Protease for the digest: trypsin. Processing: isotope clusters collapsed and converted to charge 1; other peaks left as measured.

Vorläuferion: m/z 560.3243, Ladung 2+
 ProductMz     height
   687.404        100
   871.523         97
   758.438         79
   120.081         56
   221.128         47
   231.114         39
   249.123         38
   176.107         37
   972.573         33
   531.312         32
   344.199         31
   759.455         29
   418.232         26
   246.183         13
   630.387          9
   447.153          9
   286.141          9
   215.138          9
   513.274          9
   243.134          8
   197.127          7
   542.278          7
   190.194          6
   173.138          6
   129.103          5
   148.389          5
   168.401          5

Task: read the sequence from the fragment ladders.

Precursor neutral mass is 1118.634 Da (m/z 560.3243, charge state 2+).

The y series goes from the C-terminus, and its starting value is water plus a proton (19.018):
y2 246.183: +227.165 = tentatively K + V, order unknown
y4 418.232: +172.049 = tentatively D + G, order unknown
y5 531.312: +113.080 = L/I
y6 630.387: +99.075 = V
y7 687.404: +57.017 = G
y8 758.438: +71.034 = A
y9 871.523: +113.085 = L/I
y10 972.573: +101.050 = T
From: last y ion; to: whole peptide (MH+); difference: 147.07 = F

Here is the b series, read from the N-terminus and starting from a proton (1.007):
b2 249.123: +248.116 = tentatively F + T, order unknown
b? 759.455: +510.332 = an unresolved gap
Delta mass, final b ion to full peptide (MH+ minus water): 342.18 = tentatively R + W, order unknown

b 759.455 plus y 418.232 differs from the neutral mass plus two protons by 57.04 = G
b 759.455 plus y 246.183 differs from the neutral mass plus two protons by 115.01 = D

Partial sequence: FTLAGVLGD[227.165 Da]. Mass does not tell L from I, so L stands for either.

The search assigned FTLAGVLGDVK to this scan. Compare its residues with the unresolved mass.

VK weighs 227.163, for the gap of 227.165.
Whole peptide: calculated 1118.634 Da, measured 1118.634.

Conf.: near certain, 99%
Labelled peaks:
120.081: imm. F
129.103: y1-H2O
197.127: int(TL-H2O)
215.138: int(TL)
221.128: a2
231.114: b2-H2O
246.183: y2
249.123: b2
286.141: int(LGD)
344.199: y7²⁺
418.232: y4
531.312: y5
630.387: y6
687.404: y7
758.438: y8
759.455: b8
871.523: y9
972.573: y10